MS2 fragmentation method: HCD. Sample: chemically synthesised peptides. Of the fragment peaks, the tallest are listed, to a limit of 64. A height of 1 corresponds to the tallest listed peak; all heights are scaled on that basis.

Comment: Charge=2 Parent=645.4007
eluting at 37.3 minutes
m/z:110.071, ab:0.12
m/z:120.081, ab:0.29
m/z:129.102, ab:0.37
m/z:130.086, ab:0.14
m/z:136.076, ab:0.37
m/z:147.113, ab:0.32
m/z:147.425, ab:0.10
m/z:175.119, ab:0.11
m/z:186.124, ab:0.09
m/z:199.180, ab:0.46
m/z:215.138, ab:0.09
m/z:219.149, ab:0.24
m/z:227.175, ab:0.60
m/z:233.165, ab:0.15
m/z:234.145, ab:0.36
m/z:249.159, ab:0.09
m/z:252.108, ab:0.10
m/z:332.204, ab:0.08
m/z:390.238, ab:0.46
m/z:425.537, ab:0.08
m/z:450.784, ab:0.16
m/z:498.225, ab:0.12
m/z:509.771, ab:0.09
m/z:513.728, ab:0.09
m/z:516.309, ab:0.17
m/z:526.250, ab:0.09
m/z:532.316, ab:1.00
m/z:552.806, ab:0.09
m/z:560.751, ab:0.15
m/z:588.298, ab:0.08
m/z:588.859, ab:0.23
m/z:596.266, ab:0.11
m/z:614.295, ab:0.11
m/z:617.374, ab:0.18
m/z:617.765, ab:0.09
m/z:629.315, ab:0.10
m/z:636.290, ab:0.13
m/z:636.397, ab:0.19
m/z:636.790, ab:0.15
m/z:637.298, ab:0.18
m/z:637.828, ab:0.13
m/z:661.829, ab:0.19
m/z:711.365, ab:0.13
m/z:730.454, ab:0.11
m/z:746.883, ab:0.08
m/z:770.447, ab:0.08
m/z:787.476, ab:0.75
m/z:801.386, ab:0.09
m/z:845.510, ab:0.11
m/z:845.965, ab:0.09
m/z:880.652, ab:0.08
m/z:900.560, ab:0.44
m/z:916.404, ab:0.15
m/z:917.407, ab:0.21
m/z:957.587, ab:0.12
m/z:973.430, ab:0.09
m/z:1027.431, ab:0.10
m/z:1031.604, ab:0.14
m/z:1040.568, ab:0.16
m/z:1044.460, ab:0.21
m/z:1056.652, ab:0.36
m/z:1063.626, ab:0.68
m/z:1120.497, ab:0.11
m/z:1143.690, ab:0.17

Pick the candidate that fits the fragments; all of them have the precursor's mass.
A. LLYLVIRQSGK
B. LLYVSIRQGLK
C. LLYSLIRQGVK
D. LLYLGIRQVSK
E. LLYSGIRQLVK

D
Matched b and y ions by option: 10 for A, 10 for B, 9 for C, 15 for D and 9 for E.

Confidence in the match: high, 99%
Interpreted peaks:
y9^2	532.32
y7	787.48
y9	1063.63
b2	227.18
b3	390.24
a2	199.18
y8	900.56
y1-H2O	129.10
immonium Y	136.08
b9	1056.65
y2	234.15
y1	147.11
y10^2	588.86
precursor-H2O^2	636.40
y5	617.37
b10	1143.69
y8^2	450.78
y1-NH3	130.09
b8	957.59
y6	730.45
y7-NH3	770.45